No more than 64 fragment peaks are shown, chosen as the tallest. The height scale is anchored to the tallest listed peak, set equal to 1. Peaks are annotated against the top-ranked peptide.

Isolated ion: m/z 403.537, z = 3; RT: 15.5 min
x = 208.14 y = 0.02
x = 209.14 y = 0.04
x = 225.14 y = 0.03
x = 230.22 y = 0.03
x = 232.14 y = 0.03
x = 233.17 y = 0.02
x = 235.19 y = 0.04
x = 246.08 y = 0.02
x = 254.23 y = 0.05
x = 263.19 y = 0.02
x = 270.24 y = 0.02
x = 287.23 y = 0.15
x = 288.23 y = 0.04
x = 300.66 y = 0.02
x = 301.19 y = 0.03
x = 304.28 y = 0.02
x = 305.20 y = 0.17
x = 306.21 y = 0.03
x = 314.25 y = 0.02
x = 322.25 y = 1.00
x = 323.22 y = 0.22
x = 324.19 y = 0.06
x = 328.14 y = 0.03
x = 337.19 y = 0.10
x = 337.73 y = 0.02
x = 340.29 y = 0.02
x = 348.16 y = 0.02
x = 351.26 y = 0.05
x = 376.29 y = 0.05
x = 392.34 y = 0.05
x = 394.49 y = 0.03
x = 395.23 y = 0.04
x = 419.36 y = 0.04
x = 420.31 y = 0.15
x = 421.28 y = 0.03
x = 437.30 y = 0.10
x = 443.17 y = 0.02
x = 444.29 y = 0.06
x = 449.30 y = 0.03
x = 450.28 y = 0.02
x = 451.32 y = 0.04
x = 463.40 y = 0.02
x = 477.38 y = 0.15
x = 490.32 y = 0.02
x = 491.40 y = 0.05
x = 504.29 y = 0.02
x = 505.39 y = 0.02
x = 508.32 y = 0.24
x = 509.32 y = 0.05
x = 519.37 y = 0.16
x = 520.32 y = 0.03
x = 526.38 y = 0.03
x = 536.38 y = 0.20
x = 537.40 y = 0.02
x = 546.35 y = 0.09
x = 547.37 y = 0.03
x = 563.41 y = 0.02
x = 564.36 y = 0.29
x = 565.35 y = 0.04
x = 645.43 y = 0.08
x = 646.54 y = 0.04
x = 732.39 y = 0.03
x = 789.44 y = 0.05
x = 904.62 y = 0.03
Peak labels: y2 at 322.25; y3 at 437.30; y4 at 508.32; y5 at 645.43; y6 at 732.39; y7 at 789.44; y7++ at 395.23; b1 at 420.31; b2 at 477.38; b3 at 564.36; b4++ at 351.26; b6++ at 444.29; y2-H2O at 304.28; y2-NH3 at 305.20; b3-H2O at 546.35; a1 at 392.34; a2 at 449.30; a3 at 536.38; b1 13C at 421.28; y4 13C at 509.32; b3-H2O 13C at 547.37; b3 13C at 565.35; y5 13C at 646.54
Peptide matches:
  [TMTpro]-DGSHADFR | almost certain, 99%
Monoisotopic mass: 1207.5906 Da | Matched intensity: 64% | Bond coverage: 6 of 7 | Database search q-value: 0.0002 | Taxon: Homo sapiens | Observed mass: 1207.589 Da

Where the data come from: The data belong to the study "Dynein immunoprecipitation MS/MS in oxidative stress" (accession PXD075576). Organism: Homo sapiens. Dynein immunoprecipitation; on-bead reduction, alkylation, trypsin digestion; TMTpro 18plex labelling, pooled, high-pH reverse-phase fractionation; nanoLC C18 on Orbitrap Eclipse with FAIMS (three compensation voltages), real-time search SPS-MS3 reporter quantification. The peptides result from digestion with trypsin. Note that the data were acquired on Orbitrap Eclipse with HCD fragmentation. The fragment scans are low resolution (about ±0.5 m/z).